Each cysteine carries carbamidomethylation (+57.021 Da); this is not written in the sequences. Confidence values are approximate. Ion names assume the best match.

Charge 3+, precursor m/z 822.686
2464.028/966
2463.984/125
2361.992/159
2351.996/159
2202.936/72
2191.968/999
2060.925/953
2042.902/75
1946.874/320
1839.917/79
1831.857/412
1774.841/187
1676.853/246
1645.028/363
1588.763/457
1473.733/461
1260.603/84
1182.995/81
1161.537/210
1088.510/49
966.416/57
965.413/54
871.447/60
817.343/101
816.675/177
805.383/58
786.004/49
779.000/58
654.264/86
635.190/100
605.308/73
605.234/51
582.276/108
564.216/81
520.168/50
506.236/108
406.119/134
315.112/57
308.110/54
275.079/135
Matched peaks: 506.236 is y4 | 605.308 is y5 | 805.383 is y7 | 965.413 is y8 | 1161.537 is y10 | 1260.603 is y11 | 1473.733 is y13 | 1588.763 is y14 | 1774.841 is y15 | 1831.857 is y16 | 1946.874 is y17 | 2060.925 is y18 | 2191.968 is y19 | 2351.996 is y20 | 275.079 is b2 | 406.119 is b3 | 520.168 is b4 | 635.190 is b5 | 2042.902 is y18-H2O | 816.675 is prec-H2O+++ | 966.416 is y8 iso1
Likeliest peptide: NCMNDGWDGRVPVCEAVQCAK (prob. 99%)
Molecular formula: C99H156N32O34S4
Theoretical neutral mass: 2465.0345 Da
Intensity explained: 65%
Precursor neutral mass: 2465.036 Da

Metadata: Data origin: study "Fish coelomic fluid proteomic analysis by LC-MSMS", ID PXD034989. The digest was prepared with trypsin. The instrument in this experiment was timsTOF Pro.